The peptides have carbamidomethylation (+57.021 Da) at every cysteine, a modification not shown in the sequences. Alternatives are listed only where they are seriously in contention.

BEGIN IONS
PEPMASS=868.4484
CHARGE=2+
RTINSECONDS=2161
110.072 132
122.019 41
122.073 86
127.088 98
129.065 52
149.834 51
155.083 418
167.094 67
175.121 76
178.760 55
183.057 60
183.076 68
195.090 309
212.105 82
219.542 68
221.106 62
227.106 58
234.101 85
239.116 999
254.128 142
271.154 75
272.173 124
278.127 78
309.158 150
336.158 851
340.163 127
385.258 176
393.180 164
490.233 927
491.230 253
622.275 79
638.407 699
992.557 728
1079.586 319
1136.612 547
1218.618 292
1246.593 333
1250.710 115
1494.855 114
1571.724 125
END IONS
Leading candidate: THTM[+15.9949]LGSPEQPGVIPR - very high, 99%
Mods: oxidation on M4; Chemical formula: C74H122N22O24S; Mass error: +5.7 ppm; Explained intensity: 49%; Backbone bonds with an ion: 9 of 15; Source protein: Kinesin-like protein KIF22 (KIF22, Q14807); Residues: 134-149; Taxon: Homo sapiens; Precursor neutral mass: 1734.882 Da
Fragment ions: imm H = 110.072 | internal-PG-28 = 127.088 | internal-PG = 155.083 | y1 = 175.121 | b2-18 = 221.106 | internal-PE = 227.106 | b2 = 239.116 | y2 = 272.173 | b3 = 340.163 | y3 = 385.258 | y6 = 638.407 | y9 = 992.557 | y10 = 1079.586 | y11 = 1136.612

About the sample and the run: The sample originates from Homo sapiens. The proteins had been digested by trypsin. MS2 fragmentation method: HCD.